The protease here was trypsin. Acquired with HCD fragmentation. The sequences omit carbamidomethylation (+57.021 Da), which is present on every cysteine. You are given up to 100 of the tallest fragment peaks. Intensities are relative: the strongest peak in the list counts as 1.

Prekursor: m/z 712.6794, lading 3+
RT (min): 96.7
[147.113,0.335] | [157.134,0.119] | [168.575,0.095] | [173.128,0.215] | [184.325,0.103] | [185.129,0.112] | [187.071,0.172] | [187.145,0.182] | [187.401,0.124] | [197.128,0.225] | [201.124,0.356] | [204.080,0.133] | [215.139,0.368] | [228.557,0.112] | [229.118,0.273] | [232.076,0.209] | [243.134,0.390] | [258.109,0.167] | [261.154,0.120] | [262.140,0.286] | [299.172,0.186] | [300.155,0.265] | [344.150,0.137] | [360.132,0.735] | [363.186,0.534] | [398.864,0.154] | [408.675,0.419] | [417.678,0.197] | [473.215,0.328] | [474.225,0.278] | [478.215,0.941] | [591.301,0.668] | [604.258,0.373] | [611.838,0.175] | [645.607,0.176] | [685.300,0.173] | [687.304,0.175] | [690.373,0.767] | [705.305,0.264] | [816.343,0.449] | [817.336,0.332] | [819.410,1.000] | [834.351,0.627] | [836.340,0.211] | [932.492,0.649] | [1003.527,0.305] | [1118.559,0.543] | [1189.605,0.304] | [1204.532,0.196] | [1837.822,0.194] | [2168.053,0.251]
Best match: CAQLMTELADALEVLDTDK
Assignment confidence: secure
Elemental formula: C89H150N22O34S2; Calculated monoisotopic mass: 2135.0126 Da; Error: +1.8 ppm; Backbone bonds with an ion: 17 of 18; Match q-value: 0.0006; Measured neutral mass: 2135.016 Da; Termini: one end was not made by the enzyme; Order not fixed by the main ion series: C1-A2
Identified fragments: y1+ (147.113) | internal LA-CO (157.134) | internal LA (185.129) | internal AD (187.071) | internal EV-CO (201.124) | a2+ (204.080) | internal EL-CO (215.139) | internal EV (229.118) | b2+ (232.076) | internal EL (243.134) | internal ADA (258.109) | y2+ (262.140) | internal LAD (300.155) | b3+ (360.132) | y3+ (363.186) | b4+ (473.215) | y4+ (478.215) | y5+ (591.301) | b5+ (604.258) | b6-H2O+ (687.304) | y6+ (690.373) | b6+ (705.305) | b7-H2O+ (816.343) | y7+ (819.410) | b7+ (834.351) | y8+ (932.492) | y9+ (1003.527) | y10+ (1118.559) | y11+ (1189.605) | b11+ (1204.532)